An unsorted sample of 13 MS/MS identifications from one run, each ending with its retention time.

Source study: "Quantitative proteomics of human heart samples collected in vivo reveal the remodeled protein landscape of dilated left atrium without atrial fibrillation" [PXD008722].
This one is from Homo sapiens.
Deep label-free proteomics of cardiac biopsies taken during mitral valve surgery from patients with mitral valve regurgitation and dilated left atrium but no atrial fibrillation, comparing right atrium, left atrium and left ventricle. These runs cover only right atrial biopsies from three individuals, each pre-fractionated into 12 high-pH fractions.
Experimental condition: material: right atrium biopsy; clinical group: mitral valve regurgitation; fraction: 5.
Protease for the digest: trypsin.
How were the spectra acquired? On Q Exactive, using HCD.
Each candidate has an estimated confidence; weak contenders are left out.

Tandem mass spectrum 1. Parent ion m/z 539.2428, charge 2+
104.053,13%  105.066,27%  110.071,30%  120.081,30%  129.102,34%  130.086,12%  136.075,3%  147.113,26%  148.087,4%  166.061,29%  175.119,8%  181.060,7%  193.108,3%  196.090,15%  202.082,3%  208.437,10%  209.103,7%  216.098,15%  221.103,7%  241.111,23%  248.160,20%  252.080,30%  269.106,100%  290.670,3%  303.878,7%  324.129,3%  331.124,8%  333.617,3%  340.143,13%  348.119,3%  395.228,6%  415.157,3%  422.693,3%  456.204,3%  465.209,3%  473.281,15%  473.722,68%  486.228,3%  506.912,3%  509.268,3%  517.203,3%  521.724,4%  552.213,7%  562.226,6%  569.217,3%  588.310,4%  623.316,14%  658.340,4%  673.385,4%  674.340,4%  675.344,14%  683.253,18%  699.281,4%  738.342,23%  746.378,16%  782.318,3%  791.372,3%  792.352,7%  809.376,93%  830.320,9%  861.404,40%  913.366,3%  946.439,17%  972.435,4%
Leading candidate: MHADNNFTK
Assignment confidence: confident
Fragment assignments:
147.113	y1
248.160	y2
395.228	y3
509.268	y4
623.316	y5
738.342	y6
809.376	y7
946.439	y8
473.722	y8++
269.106	b2
340.143	b3
569.217	b5
683.253	b6
830.320	b7
129.102	y1-H2O
130.086	y1-NH3
791.372	y7-H2O
792.352	y7-NH3
465.209	y8-NH3++
333.617	b6-NH3++
913.366	b8-H2O
241.111	a2
209.103	int. HA
324.129	int. HAD
415.157	int. ADNN
104.053	M immonium
110.071	H immonium
120.081	F immonium
Retention time: 10.5 min

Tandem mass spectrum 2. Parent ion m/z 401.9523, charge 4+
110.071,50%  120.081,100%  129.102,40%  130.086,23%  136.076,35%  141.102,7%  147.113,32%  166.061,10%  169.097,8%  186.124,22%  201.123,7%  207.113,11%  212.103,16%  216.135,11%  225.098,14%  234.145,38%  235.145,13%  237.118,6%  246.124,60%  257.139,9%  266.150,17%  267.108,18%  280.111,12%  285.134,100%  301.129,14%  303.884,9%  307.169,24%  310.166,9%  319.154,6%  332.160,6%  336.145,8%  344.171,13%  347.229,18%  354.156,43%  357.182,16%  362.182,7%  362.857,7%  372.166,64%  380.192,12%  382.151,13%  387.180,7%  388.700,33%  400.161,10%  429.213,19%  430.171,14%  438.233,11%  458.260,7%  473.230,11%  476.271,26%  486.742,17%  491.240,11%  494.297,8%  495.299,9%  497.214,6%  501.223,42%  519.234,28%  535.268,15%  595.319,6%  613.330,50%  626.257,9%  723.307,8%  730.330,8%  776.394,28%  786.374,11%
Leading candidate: FHSFPNVYHELSK
Assignment confidence: confident
Fragment assignments:
147.113	y1
234.145	y2
347.229	y3
476.271	y4
613.330	y5
307.169	y5++
776.394	y6
388.700	y6++
438.233	y7++
362.857	y9+++
285.134	b2
372.166	b3
519.234	b4
730.330	b6
129.102	y1-H2O
130.086	y1-NH3
216.135	y2-H2O
458.260	y4-H2O
595.319	y5-H2O
486.742	y8-NH3++
535.268	y9-NH3++
354.156	b3-H2O
501.223	b4-H2O
257.139	a2
344.171	a3
491.240	a4
201.123	int. LS
212.103	int. PN
225.098	int. HS
267.108	int. HE
301.129	int. YH
332.160	int. SFP
362.182	int. HEL-H2O
380.192	int. HEL
430.171	int. YHE
110.071	H immonium
120.081	F immonium
136.076	Y immonium
Retention time: 33.8 min

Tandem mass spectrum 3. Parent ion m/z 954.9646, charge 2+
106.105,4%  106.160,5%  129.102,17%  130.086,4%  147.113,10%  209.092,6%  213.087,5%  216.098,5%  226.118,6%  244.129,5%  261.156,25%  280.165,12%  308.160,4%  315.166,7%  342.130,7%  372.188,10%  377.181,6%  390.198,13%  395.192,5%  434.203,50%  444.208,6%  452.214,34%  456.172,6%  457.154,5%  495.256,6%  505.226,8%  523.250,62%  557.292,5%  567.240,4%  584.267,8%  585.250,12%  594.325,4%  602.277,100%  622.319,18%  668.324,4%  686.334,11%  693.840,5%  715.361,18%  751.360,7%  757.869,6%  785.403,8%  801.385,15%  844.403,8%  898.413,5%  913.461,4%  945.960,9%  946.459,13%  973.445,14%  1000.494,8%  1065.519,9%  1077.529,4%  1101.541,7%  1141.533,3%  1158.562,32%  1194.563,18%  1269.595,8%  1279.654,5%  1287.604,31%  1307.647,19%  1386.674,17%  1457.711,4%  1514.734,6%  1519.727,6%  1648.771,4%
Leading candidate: [Gln->pyro-Glu]-QPVSGAVEGKEELPDENK
Assignment confidence: confident
Fragment assignments:
147.113	y1
261.156	y2
390.198	y3
505.226	y4
602.277	y5
715.361	y6
844.403	y7
973.445	y8
1101.541	y9
1158.562	y10
1287.604	y11
1386.674	y12
693.840	y12++
1457.711	y13
1514.734	y14
757.869	y14++
801.385	y15++
209.092	b2
308.160	b3
395.192	b4
452.214	b5
523.250	b6
622.319	b7
751.360	b8
1065.519	b11
1194.563	b12
1307.647	b13
1519.727	b15
1648.771	b16
129.102	y1-H2O
130.086	y1-NH3
244.129	y2-NH3
372.188	y3-H2O
584.267	y5-H2O
585.250	y5-NH3
1141.533	y10-NH3
1269.595	y11-H2O
377.181	b4-H2O
434.203	b5-H2O
280.165	a3
495.256	a6
594.325	a7
1279.654	a13
945.960	prec-H2O++
213.087	int. PD
216.098	int. SGA
315.166	int. EGK
342.130	int. PDE
444.208	int. EGKE
456.172	int. PDEN
946.459	prec-H2O++ 13C
Retention time: 32.1 min

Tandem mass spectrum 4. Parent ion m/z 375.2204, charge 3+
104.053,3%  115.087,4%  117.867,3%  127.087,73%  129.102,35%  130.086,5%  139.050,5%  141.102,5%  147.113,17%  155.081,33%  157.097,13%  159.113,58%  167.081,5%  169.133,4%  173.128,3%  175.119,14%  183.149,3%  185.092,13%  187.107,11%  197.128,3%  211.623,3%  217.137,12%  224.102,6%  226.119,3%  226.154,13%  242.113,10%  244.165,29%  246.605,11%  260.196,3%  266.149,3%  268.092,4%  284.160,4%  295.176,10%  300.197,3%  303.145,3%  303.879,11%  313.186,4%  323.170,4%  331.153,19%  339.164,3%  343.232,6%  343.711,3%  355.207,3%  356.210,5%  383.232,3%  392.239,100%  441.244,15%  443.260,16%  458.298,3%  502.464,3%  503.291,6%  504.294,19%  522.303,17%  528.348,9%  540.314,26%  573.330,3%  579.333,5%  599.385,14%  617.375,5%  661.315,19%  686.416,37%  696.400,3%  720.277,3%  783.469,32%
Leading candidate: GPSVPSAGKVPK
Assignment confidence: confident
Fragment assignments:
147.113	y1
244.165	y2
343.232	y3
528.348	y5
599.385	y6
300.197	y6++
686.416	y7
343.711	y7++
783.469	y8
392.239	y8++
356.210	y11+++
155.081	b2
242.113	b3
129.102	y1-H2O
130.086	y1-NH3
226.154	y2-H2O
383.232	y8-H2O++
224.102	b3-H2O
323.170	b4-H2O
127.087	a2
157.097	int. PS-CO
159.113	int. SV-CO
167.081	int. PS-H2O
169.133	int. VP-CO
185.092	int. PS
187.107	int. SV
197.128	int. VP
266.149	int. PSV-H2O
284.160	int. PSV
441.244	int. PSAGK
540.314	int. PSAGKV
Retention time: 17.7 min

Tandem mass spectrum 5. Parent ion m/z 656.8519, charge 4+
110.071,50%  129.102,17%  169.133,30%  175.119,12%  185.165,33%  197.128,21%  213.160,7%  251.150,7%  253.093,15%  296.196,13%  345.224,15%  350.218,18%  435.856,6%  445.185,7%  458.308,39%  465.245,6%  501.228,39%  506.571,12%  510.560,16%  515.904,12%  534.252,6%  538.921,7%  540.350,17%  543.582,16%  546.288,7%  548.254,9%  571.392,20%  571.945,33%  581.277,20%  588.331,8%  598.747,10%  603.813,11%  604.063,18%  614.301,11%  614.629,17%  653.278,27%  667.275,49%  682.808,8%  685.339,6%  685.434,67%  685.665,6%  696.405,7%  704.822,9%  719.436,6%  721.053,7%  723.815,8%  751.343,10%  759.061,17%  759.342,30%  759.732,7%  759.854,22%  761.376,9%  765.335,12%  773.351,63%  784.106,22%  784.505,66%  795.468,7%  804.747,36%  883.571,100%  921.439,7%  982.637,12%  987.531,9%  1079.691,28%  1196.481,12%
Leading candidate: VLHDAQQQC[Carbamidomethyl]RDGHPVVVNILIGR
Assignment confidence: confident
Fragment assignments:
175.119	y1
345.224	y3
458.308	y4
571.392	y5
685.434	y6
784.505	y7
883.571	y8
982.637	y9
1079.691	y10
540.350	y10++
759.061	y20+++
804.747	y21+++
603.813	y21++++
213.160	b2
350.218	b3
465.245	b4
704.822	b12++
773.351	b13++
515.904	b13+++
548.254	b14+++
581.277	b15+++
614.301	b16+++
685.339	b18+++
185.165	a2
169.133	int. PV-CO
197.128	int. PV
251.150	int. LH
253.093	int. HD
296.196	int. PVV
110.071	H immonium
604.063	y21++++ 13C
Retention time: 36.2 min

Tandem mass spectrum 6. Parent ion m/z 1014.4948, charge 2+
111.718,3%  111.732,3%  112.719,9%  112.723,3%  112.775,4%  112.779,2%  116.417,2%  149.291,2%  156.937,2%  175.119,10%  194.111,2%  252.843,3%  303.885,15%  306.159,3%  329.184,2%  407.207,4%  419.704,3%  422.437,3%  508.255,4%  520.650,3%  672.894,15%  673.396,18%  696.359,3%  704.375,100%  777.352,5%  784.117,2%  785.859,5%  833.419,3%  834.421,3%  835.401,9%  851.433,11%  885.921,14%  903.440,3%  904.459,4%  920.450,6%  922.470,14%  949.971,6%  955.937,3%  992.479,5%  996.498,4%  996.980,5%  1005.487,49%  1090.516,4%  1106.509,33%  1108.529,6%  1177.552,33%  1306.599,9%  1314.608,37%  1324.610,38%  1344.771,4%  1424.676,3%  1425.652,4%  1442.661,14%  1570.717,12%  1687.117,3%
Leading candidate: EKTVQQHAGETDPVTTMR
Assignment confidence: confident
Fragment assignments:
175.119	y1
306.159	y2
407.207	y3
508.255	y4
704.375	y6
920.450	y8
1106.509	y10
1177.552	y11
1314.608	y12
1442.661	y13
1570.717	y14
785.859	y14++
835.401	y15++
885.921	y16++
949.971	y17++
851.433	b7
922.470	b8
1108.529	b10
1324.610	b12
1425.652	y13-NH3
777.352	y14-NH3++
696.359	b6-H2O
833.419	b7-H2O
904.459	b8-H2O
1090.516	b10-H2O
1306.599	b12-H2O
1005.487	prec-H2O++
329.184	int. TVQ
834.421	b7-H2O 13C
Retention time: 18.0 min

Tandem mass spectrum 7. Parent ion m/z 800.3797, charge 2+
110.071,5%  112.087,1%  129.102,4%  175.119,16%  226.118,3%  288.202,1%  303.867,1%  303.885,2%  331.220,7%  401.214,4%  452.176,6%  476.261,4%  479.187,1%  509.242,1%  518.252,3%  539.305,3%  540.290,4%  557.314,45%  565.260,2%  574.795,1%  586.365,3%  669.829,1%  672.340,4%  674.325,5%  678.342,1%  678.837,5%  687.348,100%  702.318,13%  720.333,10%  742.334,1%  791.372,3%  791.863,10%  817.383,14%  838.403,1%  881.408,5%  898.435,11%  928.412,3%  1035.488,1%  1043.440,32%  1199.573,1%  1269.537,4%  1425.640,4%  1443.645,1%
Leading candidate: [Gln->pyro-Glu]-QDPQLHPEDPERR
Assignment confidence: confident
Fragment assignments:
175.119	y1
331.220	y2
557.314	y4
672.340	y5
898.435	y7
1035.488	y8
518.252	y8++
574.795	y9++
687.348	y11++
452.176	b4
565.260	b5
702.318	b6
928.412	b8
1043.440	b9
1269.537	b11
1425.640	b12
539.305	y4-H2O
540.290	y4-NH3
881.408	y7-NH3
509.242	y8-H2O++
678.342	y11-H2O++
678.837	y11-NH3++
674.325	a6
791.372	prec-H2O++
791.863	prec-NH3++
226.118	int. PQ
476.261	int. PQLH
479.187	int. HPED
110.071	H immonium
112.087	R-NH3 immonium
Retention time: 20.8 min

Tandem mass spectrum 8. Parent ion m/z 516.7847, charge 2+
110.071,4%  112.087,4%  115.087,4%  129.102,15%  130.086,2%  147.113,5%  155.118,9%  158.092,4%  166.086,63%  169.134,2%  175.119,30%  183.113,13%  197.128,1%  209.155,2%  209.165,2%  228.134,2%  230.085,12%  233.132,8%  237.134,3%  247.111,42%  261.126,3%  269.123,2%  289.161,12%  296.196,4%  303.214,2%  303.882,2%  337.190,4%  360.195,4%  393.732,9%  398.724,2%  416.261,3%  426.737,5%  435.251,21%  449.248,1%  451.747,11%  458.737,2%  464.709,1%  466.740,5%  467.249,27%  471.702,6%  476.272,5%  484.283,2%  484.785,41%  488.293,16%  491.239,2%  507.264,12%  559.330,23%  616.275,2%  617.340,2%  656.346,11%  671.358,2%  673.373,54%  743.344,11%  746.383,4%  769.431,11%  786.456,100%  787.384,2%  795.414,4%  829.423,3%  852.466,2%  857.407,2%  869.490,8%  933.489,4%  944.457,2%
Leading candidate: VM[Oxidation]LNAGQKR
Assignment confidence: confident
Fragment assignments:
175.119	y1
303.214	y2
488.293	y4
559.330	y5
673.373	y6
337.190	y6++
786.456	y7
393.732	y7++
933.489	y8
467.249	y8++
247.111	b2
360.195	b3
158.092	y1-NH3
656.346	y6-NH3
769.431	y7-NH3
869.490	y8-CH4SO
435.251	y8-CH4SO++
458.737	y8-NH3++
183.113	b2-CH4SO
296.196	b3-CH4SO
484.785	prec-CH4SO++
228.134	int. LN
233.132	int. M[Oxidation]L-CO
261.126	int. M[Oxidation]L
112.087	R-NH3 immonium
Retention time: 8.7 min

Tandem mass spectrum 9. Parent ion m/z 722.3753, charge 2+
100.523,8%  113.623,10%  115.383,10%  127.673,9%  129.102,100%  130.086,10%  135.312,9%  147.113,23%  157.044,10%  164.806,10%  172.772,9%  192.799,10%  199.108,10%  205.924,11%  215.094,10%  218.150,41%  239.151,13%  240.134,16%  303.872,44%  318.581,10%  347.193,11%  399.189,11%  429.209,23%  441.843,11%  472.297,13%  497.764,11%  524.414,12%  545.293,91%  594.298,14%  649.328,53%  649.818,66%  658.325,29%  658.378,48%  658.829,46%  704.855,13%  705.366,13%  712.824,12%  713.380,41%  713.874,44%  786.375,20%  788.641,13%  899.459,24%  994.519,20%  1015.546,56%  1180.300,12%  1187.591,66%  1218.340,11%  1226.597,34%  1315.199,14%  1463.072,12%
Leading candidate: KQGDGGKDLPTEAK
Assignment confidence: confident
Fragment assignments:
147.113	y1
218.150	y2
347.193	y3
545.293	y5
658.378	y6
1015.546	y10
1187.591	y12
594.298	y12++
658.325	y13++
429.209	b4
786.375	b8
899.459	b9
1226.597	b12
649.328	b13++
129.102	y1-H2O
130.086	y1-NH3
649.818	y13-NH3++
239.151	b2-H2O
240.134	b2-NH3
199.108	int. PT
399.189	int. PTEA
658.829	y13++ 13C
Retention time: 8.6 min

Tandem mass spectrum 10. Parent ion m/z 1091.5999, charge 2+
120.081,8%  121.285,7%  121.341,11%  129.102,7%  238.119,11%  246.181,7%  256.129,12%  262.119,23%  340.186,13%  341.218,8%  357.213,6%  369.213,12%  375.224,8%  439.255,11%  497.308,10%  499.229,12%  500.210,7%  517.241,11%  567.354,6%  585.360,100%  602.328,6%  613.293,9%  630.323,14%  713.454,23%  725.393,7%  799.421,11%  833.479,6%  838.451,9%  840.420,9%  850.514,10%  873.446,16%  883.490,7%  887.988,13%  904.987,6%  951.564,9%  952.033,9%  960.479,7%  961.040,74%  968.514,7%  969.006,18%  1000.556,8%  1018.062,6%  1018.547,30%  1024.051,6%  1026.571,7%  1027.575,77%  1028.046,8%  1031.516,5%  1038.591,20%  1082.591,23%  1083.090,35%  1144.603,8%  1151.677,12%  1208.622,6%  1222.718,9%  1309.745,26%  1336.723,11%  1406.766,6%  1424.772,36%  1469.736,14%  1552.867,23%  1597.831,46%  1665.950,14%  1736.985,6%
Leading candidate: FNPSALKDSALSTHKPIEVK
Assignment confidence: confident
Fragment assignments:
246.181	y2
375.224	y3
585.360	y5
713.454	y6
850.514	y7
951.564	y8
1038.591	y9
1151.677	y10
1222.718	y11
1309.745	y12
1424.772	y13
1552.867	y14
1665.950	y15
833.479	y15++
1736.985	y16
961.040	y18++
1018.062	y19++
262.119	b2
517.241	b5
630.323	b6
873.446	b8
960.479	b9
1031.516	b10
1144.603	b11
1469.736	b14
1597.831	b15
799.421	b15++
969.006	b18++
1018.547	b19++
129.102	y1-H2O
357.213	y3-H2O
567.354	y5-H2O
1406.766	y13-H2O
952.033	y18-H2O++
499.229	b5-H2O
500.210	b5-NH3
613.293	b6-NH3
602.328	a6
1082.591	prec-H2O++
1083.090	prec-NH3++
238.119	int. PSA-H2O
256.129	int. PSA
340.186	int. PIE
369.213	int. PSAL
439.255	int. PIEV
497.308	int. PSALK
120.081	F immonium
Retention time: 33.8 min

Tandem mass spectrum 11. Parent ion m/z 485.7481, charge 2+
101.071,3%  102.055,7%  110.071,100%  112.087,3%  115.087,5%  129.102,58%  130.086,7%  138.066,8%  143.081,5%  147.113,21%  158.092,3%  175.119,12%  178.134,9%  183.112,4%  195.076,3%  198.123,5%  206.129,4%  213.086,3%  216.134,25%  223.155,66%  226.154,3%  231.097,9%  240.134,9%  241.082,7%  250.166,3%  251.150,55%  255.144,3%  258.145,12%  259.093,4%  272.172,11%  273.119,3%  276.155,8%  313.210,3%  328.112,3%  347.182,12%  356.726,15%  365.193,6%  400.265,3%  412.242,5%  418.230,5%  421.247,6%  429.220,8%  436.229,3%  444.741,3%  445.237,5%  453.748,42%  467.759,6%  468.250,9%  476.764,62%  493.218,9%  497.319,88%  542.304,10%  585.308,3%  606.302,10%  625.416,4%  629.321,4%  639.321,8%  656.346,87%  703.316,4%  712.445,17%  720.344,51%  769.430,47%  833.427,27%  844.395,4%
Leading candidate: HLNLGM[Oxidation]NR
Assignment confidence: confident
Fragment assignments:
175.119	y1
493.218	y4
606.302	y5
720.344	y6
833.427	y7
251.150	b2
365.193	b3
158.092	y1-NH3
429.220	y4-CH4SO
542.304	y5-CH4SO
656.346	y6-CH4SO
703.316	y6-NH3
769.430	y7-CH4SO
347.182	b3-H2O
223.155	a2
453.748	prec-CH4SO++
110.071	H immonium
112.087	R-NH3 immonium
Retention time: 11.5 min

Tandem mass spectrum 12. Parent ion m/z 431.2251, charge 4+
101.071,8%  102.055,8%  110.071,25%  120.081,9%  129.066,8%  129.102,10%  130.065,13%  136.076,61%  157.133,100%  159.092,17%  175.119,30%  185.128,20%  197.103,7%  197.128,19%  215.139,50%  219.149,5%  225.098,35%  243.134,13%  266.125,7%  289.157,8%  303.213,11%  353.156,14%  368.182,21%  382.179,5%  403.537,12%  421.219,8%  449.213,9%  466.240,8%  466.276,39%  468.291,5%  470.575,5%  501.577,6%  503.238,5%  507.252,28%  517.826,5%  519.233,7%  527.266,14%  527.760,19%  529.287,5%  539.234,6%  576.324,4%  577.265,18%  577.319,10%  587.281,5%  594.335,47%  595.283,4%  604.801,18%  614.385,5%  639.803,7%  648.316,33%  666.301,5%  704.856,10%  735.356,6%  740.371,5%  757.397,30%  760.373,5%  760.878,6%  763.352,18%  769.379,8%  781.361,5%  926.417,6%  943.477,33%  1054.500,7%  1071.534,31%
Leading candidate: ALEISHQWYQYKR
Assignment confidence: confident
Fragment assignments:
175.119	y1
303.213	y2
466.276	y3
594.335	y4
757.397	y5
943.477	y6
1071.534	y7
604.801	y8++
403.537	y8+++
648.316	y9++
704.856	y10++
769.379	y11++
185.128	b2
576.324	y4-H2O
289.157	y4-NH3++
740.371	y5-NH3
1054.500	y7-NH3
527.760	y7-NH3++
639.803	y9-NH3++
760.373	y11-H2O++
157.133	a2
197.103	int. SH-CO
215.139	int. LE-CO
225.098	int. SH
243.134	int. LE
266.125	int. HQ
353.156	int. SHQ
466.240	int. ISHQ
539.234	int. SHQW
101.071	Q immonium
102.055	E immonium
110.071	H immonium
136.076	Y immonium
159.092	W immonium
760.878	y11-H2O++ 13C
Retention time: 32.2 min

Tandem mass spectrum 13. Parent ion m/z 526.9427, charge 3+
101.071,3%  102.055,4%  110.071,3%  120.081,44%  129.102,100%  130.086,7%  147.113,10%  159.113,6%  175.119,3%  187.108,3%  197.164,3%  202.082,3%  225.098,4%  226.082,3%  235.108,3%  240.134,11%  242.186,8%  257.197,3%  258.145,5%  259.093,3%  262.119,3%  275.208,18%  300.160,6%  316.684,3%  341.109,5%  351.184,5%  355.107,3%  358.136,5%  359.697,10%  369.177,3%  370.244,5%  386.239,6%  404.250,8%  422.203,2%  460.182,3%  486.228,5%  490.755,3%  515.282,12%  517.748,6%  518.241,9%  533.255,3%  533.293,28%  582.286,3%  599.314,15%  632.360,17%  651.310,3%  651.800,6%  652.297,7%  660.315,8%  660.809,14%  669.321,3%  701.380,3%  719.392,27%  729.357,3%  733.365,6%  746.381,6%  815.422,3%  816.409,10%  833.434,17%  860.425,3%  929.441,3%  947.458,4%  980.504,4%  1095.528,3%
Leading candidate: LKQNDFNSVEEKK
Assignment confidence: confident
Fragment assignments:
147.113	y1
275.208	y2
404.250	y3
533.293	y4
632.360	y5
316.684	y5++
719.392	y6
833.434	y7
980.504	y8
490.755	y8++
1095.528	y9
669.321	y11++
733.365	y12++
242.186	b2
370.244	b3
599.314	b5
300.160	b5++
746.381	b6
860.425	b7
947.458	b8
129.102	y1-H2O
130.086	y1-NH3
257.197	y2-H2O
386.239	y3-H2O
515.282	y4-H2O
258.145	y4-H2O++
701.380	y6-H2O
815.422	y7-H2O
816.409	y7-NH3
660.315	y11-H2O++
660.809	y11-NH3++
582.286	b5-NH3
729.357	b6-NH3
422.203	b7-NH3++
929.441	b8-H2O
159.113	int. SV-CO
187.108	int. SV
202.082	int. NS
259.093	int. EE
262.119	int. FN
358.136	int. QND
486.228	int. KQND
101.071	Q immonium
102.055	E immonium
120.081	F immonium
Retention time: 14.2 min